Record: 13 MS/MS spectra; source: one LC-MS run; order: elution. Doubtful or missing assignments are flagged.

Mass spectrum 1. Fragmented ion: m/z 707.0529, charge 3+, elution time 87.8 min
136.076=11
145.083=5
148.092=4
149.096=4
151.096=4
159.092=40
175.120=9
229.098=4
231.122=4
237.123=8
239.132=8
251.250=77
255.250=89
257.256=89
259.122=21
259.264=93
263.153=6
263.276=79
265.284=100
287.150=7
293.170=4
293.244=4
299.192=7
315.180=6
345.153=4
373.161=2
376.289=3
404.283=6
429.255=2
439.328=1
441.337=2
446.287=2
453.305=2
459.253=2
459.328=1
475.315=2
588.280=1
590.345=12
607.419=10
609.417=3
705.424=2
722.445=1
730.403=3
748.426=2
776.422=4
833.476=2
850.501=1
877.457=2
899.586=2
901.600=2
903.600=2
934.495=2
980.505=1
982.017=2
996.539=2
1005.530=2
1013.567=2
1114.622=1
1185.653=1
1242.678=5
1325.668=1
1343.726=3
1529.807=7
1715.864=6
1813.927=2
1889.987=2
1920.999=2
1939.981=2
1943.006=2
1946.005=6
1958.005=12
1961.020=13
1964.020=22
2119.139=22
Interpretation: [TMTpro]-VADWTGATYQDK[TMTpro]R
ID confidence: 0.99
Marked peaks:
m/z 136.076: imm Y
m/z 159.092: imm W
m/z 175.120: y1
m/z 376.289: a1
m/z 404.283: b1
m/z 475.315: b2
m/z 590.345: b3
m/z 607.419: y2
m/z 705.424: y3-NH3
m/z 722.445: y3
m/z 748.426: a4
m/z 776.422: b4
m/z 833.476: y4-NH3
m/z 850.501: y4
m/z 877.457: b5
m/z 934.495: b6
m/z 996.539: y5-NH3
m/z 1005.530: b7
m/z 1013.567: y5
m/z 1114.622: y6
m/z 1185.653: y7
m/z 1242.678: y8
m/z 1343.726: y9
m/z 1529.807: y10
m/z 1715.864: y12
m/z 2119.139: parent

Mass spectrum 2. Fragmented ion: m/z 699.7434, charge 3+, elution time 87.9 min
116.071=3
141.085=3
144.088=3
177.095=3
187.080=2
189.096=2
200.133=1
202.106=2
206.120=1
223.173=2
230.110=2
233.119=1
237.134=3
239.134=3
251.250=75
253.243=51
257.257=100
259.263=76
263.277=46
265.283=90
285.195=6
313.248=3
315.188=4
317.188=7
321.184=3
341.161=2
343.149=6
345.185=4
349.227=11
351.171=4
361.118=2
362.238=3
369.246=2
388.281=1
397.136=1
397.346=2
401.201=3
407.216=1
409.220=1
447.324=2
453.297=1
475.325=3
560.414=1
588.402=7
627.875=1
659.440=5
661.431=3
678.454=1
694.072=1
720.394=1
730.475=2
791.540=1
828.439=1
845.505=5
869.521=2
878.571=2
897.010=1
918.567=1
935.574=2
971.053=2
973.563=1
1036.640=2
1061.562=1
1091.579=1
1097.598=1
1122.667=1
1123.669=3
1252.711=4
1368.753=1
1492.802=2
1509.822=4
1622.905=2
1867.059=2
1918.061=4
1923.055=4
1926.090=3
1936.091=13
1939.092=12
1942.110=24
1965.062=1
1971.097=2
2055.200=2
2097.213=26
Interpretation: [TMTpro]-GILAADESTGSIAK[TMTpro]R
ID confidence: 0.90
Marked peaks:
m/z 362.238: b1
m/z 447.324: a2
m/z 475.325: b2
m/z 560.414: a3
m/z 588.402: b3
m/z 659.440: b4
m/z 661.431: y3-NH3
m/z 678.454: y3
m/z 694.072: parent-NH3^3
m/z 730.475: b5
m/z 791.540: y4
m/z 845.505: b6
m/z 878.571: y5
m/z 918.567: y6-NH3
m/z 1036.640: y7
m/z 1061.562: b8
m/z 1123.669: y8
m/z 1252.711: y9
m/z 1492.802: y12-NH3
m/z 1509.822: y12
m/z 1622.905: y13
m/z 2097.213: parent

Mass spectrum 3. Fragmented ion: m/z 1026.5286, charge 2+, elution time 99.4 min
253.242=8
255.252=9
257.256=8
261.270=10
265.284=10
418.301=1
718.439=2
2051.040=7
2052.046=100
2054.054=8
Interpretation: [TMTpro]-LQTAPDYGQGMNPISR
ID confidence: 0.60
Marked peaks:
m/z 418.301: b1
m/z 718.439: b4
m/z 2052.046: parent

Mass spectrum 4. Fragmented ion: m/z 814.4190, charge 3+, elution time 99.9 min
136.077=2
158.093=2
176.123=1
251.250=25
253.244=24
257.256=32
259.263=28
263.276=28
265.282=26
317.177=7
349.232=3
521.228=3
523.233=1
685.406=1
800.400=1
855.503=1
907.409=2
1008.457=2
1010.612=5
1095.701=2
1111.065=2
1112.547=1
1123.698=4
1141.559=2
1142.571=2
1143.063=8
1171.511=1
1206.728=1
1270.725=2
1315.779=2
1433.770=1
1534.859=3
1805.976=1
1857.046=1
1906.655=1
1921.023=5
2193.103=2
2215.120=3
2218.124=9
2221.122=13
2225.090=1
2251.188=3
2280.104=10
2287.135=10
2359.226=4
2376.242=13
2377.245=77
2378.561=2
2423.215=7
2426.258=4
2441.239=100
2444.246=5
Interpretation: [TMTpro]-K[TMTpro]GTDIM[Oxidation]YTGTIDC[Carbamidomethyl]WR
ID confidence: 0.90
Marked peaks:
m/z 136.077: imm Y
m/z 158.093: y1-NH3
m/z 521.228: y3
m/z 907.409: y7
m/z 1008.457: y8
m/z 1010.612: b4
m/z 1095.701: a5
m/z 1123.698: b5
m/z 1171.511: y9
m/z 1206.728: b6-CH4SO
m/z 1270.725: b6
m/z 1534.859: b8
m/z 1805.976: b11
m/z 1921.023: b12
m/z 2441.239: parent

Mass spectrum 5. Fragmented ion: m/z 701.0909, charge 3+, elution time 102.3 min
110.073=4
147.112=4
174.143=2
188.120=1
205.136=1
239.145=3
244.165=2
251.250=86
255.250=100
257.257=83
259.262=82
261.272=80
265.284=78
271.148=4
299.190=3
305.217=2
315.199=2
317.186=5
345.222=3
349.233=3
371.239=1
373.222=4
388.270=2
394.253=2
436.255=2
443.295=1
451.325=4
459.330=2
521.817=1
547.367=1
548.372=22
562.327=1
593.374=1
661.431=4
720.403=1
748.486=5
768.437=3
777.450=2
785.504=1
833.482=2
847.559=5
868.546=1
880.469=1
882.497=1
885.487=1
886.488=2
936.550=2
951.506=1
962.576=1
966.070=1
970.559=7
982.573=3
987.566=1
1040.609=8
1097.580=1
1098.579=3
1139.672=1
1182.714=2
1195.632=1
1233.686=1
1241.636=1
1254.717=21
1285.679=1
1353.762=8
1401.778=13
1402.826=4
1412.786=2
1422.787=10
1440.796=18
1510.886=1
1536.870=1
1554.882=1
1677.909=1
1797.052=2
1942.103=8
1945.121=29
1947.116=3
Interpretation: [TMTpro]-MK[TMTpro]GDVDVSLPK[TMTpro]
ID confidence: 0.90
Marked peaks:
m/z 436.255: b1
m/z 451.325: y1
m/z 548.372: y2
m/z 748.486: y4
m/z 768.437: b9-H2O^2
m/z 777.450: b9^2
m/z 847.559: y5
m/z 868.546: b2
m/z 962.576: y6
m/z 1040.609: b4
m/z 1139.672: b5
m/z 1233.686: y9
m/z 1254.717: b6
m/z 1353.762: b7
m/z 1422.787: b8-H2O
m/z 1440.796: b8
m/z 1536.870: b9-NH3

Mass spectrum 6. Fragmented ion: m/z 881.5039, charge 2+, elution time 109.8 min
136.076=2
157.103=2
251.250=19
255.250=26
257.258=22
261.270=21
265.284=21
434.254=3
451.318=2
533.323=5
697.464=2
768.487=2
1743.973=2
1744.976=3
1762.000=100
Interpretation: [TMTpro]-EVPSYNAFVK[TMTpro]
ID confidence: 0.90
Marked peaks:
m/z 136.076: imm Y
m/z 434.254: b1
m/z 451.318: y1
m/z 533.323: b2
m/z 697.464: y3
m/z 768.487: y4
m/z 1762.000: parent

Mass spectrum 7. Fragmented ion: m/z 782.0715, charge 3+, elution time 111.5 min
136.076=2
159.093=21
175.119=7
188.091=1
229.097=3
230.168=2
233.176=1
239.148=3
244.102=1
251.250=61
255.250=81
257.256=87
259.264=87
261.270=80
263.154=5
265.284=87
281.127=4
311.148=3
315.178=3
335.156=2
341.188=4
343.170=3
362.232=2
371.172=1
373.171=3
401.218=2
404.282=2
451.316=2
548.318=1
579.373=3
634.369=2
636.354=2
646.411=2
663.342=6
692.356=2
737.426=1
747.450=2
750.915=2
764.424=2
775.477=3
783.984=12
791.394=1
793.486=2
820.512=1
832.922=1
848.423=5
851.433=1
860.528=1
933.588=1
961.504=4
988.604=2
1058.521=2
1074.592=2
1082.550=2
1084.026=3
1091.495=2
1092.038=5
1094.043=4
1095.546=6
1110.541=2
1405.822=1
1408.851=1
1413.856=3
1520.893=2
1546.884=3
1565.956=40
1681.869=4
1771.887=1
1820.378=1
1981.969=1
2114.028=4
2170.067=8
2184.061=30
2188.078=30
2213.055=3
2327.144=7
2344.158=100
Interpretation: [TMTpro]-GWDQGLLGMC[Carbamidomethyl]EGEK[TMTpro]R
ID confidence: 0.90
Marked peaks:
m/z 159.093: imm W
m/z 175.119: y1
m/z 362.232: b1
m/z 548.318: b2
m/z 663.342: b3
m/z 692.356: y9^2
m/z 775.477: y4-H2O
m/z 791.394: b4
m/z 793.486: y4
m/z 832.922: y12-NH3^2
m/z 848.423: b5
m/z 961.504: b6
m/z 1074.592: b7
m/z 1082.550: y6
m/z 1681.869: y12

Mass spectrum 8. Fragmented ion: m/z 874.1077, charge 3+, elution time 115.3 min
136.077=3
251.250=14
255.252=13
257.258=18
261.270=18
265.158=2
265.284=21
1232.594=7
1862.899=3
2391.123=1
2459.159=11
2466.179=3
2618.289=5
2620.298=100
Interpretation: [TMTpro]-SSSYC[Carbamidomethyl]EYLRPSIDC[Carbamidomethyl]FK[TMTpro]
ID confidence: 0.60
Marked peaks:
m/z 136.077: imm Y
m/z 1862.899: b13
m/z 2620.298: parent

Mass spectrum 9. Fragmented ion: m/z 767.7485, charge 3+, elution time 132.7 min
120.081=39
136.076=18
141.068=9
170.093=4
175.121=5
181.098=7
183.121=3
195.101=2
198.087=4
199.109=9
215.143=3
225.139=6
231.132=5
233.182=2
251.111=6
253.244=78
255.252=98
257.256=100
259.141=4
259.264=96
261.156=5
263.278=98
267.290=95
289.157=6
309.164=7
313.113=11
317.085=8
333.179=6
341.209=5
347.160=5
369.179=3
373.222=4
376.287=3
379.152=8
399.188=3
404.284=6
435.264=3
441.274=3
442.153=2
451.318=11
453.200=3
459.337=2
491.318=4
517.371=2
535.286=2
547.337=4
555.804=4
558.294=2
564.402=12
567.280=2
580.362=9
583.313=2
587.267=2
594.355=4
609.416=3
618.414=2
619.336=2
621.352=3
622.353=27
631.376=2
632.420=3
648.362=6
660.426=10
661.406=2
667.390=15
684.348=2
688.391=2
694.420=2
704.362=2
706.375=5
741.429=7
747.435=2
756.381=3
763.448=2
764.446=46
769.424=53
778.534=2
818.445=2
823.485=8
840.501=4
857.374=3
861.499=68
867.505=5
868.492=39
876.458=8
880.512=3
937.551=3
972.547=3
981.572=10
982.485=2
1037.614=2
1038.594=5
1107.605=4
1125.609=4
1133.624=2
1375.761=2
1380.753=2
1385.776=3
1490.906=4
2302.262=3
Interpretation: [TMTpro]-VSMFVLGTGDEPPSEK[TMTpro]
ID confidence: 0.99
Marked peaks:
m/z 120.081: imm F
m/z 376.287: a1
m/z 404.284: b1
m/z 451.318: y1
m/z 491.318: b2
m/z 580.362: y2
m/z 594.355: a3
m/z 622.353: b3
m/z 667.390: y3
m/z 741.429: a4
m/z 764.446: y4
m/z 769.424: b4
m/z 840.501: a5
m/z 861.499: y5
m/z 868.492: b5
m/z 981.572: b6
m/z 1038.594: b7
Looks chimeric with: [TMTpro]-ELLYGGTSPTAETILK[TMTpro], 3+, precursor 767.78. Ions: b2 547.337, y2 564.402, b3 660.426, y4 778.534, b4 823.485, b5 880.512, b8 1125.609

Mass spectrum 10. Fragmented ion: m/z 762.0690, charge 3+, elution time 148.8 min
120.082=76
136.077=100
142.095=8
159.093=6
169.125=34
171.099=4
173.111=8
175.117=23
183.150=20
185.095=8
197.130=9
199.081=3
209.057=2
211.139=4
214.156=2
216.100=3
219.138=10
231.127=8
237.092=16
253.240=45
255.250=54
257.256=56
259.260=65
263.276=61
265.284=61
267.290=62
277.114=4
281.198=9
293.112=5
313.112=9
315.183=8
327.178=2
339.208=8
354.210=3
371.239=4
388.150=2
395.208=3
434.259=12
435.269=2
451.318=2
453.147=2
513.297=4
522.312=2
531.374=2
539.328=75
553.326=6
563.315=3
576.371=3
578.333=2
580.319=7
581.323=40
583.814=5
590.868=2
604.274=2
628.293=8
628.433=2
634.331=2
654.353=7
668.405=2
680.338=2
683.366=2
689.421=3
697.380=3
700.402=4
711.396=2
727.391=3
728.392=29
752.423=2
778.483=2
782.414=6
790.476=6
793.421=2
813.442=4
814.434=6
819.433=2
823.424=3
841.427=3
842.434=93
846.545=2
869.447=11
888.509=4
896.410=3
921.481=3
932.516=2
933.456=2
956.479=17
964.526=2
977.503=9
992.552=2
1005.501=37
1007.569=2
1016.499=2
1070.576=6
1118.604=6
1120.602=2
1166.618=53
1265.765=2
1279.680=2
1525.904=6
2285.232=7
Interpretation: [TMTpro]-EFFNYLPLSSQDPAPVR
ID confidence: 0.99
Marked peaks:
m/z 120.082: imm F
m/z 136.077: imm Y
m/z 175.117: y1
m/z 197.130: int PV
m/z 354.210: y3-NH3
m/z 371.239: y3
m/z 434.259: b1
m/z 539.328: y5
m/z 553.326: a2
m/z 563.315: b2-H2O
m/z 581.323: b2
m/z 583.814: y11^2
m/z 628.293: int PLSSQD
m/z 654.353: y6
m/z 700.402: a3
m/z 728.392: b3
m/z 782.414: y7
m/z 842.434: b4
m/z 869.447: y8
m/z 956.479: y9
m/z 977.503: a5
m/z 1005.501: b5
m/z 1166.618: y11
m/z 1279.680: y12

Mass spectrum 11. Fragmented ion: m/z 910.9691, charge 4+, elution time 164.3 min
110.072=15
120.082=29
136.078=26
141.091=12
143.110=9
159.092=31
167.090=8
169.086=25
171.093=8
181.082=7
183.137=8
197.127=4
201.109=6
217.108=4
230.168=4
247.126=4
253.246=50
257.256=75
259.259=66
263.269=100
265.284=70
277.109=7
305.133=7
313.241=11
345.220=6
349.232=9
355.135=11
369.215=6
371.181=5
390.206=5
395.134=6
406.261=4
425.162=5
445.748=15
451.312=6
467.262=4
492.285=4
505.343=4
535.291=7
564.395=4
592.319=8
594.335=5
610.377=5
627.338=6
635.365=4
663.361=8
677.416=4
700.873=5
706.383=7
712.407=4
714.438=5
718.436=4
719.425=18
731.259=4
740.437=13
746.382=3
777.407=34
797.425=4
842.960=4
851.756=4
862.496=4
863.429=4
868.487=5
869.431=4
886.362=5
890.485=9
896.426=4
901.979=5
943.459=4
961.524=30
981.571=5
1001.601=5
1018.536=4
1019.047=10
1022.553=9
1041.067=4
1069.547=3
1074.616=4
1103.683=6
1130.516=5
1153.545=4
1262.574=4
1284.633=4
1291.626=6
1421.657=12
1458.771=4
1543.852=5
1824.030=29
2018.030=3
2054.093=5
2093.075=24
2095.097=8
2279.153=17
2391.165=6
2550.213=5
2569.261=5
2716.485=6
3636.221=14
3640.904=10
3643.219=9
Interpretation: [TMTpro]-ETGANLAIC[Carbamidomethyl]QWGFDDEANHLLLQNALPAVR
ID confidence: 0.90
Marked peaks:
m/z 110.072: imm H
m/z 120.082: imm F
m/z 159.092: imm W
m/z 345.220: y3
m/z 406.261: a1
m/z 592.319: b3
m/z 635.365: a4
m/z 663.361: b4
m/z 740.437: y7
m/z 777.407: b5
m/z 862.496: a6
m/z 868.487: y8
m/z 890.485: b6
m/z 961.524: b7
m/z 981.571: y9
m/z 1018.536: y18^2
m/z 1074.616: b8
m/z 2018.030: y18-H2O
m/z 2093.075: y19
m/z 2279.153: y20
m/z 2550.213: y22-NH3

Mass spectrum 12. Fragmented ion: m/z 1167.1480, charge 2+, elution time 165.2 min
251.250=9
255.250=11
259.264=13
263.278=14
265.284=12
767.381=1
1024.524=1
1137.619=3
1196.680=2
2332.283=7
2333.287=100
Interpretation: [TMTpro]-EFADSLGIPFLETSAK[TMTpro]
ID confidence: 0.60
Marked peaks:
m/z 767.381: b4
m/z 1024.524: b7
m/z 1137.619: b8
m/z 1196.680: y8
m/z 2333.287: parent

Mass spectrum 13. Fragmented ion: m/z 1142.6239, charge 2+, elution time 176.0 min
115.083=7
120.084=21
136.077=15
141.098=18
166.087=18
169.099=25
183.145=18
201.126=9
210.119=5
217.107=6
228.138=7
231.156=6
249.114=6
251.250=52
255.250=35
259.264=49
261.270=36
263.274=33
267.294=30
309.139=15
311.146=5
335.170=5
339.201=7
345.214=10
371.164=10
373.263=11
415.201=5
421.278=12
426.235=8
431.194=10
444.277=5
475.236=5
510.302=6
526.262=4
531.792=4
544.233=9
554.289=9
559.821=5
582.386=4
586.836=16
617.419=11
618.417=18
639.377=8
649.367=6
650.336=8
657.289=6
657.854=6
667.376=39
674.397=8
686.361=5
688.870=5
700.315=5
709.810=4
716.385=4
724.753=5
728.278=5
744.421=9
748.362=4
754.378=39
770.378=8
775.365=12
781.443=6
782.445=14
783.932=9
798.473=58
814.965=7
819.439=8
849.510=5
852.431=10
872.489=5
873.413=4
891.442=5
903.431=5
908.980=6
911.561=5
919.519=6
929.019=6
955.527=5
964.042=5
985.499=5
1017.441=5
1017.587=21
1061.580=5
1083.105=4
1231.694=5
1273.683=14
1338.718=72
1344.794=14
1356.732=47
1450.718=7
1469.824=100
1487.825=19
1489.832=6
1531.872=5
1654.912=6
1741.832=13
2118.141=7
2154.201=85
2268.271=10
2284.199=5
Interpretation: [TMTpro]-TIQQLETLLGEPLQSYF
ID confidence: 0.90
Marked peaks:
m/z 136.077: imm Y
m/z 166.087: y1
m/z 544.233: y4
m/z 754.378: y6
m/z 1017.587: b6
m/z 1344.794: b9

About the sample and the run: The sample was prepared from Cricetulus griseus. Conditions of this sample: run type: fraction series; strain: CHO-K1 GS; material: cells; extract: tryptic peptides, high pH reversed-phase fraction; fraction: fraction 3. Digest: trypsin. MS used: timsTOF Pro.